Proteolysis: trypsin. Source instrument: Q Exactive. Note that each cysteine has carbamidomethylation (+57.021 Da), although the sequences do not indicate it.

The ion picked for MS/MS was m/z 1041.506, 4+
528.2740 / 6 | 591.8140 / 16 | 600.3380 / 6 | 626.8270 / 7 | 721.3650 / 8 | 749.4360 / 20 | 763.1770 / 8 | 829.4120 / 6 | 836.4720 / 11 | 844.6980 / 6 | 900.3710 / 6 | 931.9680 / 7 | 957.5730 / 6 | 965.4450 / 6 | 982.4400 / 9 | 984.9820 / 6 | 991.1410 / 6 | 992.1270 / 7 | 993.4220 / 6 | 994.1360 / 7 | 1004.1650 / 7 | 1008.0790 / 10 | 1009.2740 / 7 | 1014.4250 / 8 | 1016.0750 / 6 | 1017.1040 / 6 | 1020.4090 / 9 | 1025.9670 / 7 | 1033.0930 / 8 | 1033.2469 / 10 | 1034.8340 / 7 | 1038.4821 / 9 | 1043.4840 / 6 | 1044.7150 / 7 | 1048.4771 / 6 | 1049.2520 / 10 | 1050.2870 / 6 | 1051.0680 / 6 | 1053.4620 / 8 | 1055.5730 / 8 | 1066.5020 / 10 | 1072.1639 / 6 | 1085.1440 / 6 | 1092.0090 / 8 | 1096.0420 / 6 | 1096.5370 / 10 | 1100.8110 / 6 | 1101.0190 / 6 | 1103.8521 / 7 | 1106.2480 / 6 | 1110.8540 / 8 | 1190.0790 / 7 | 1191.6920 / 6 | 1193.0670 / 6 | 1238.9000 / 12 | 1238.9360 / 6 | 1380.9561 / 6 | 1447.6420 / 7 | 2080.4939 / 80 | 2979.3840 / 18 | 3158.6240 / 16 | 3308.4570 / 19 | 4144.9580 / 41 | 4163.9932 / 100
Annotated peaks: {"749.44": "y7", "836.47": "y8 +S", "600.34": "y11++ +YSL", "1096.04": "y20++", "2979.38": "y28", "1055.57": "b9", "528.27": "b9++", "721.37": "b13++", "1238.90": "b34+++", "591.81": "y11-NH3++", "626.83": "b11-H2O++", "3308.46": "b30-H2O", "1096.54": "y20++ M+1"}
Best candidate: VQ[Deamidated]WKVDNALQSGNSQESVTEQDSKDSTYSLSSTLTLSK via the M+1 peak (0.25); else VQWKVDN[Deamidated]ALQSGNSQ[Deamidated]ESVTEQDSKDSTYSLSSTLTLSK (0.10); else VQWKVDN[Deamidated]ALQSGNSQESVTEQ[Deamidated]DSKDSTYSLSSTLTLSK (0.05)
Measured neutral mass: 4161.995 Da (M+1 peak)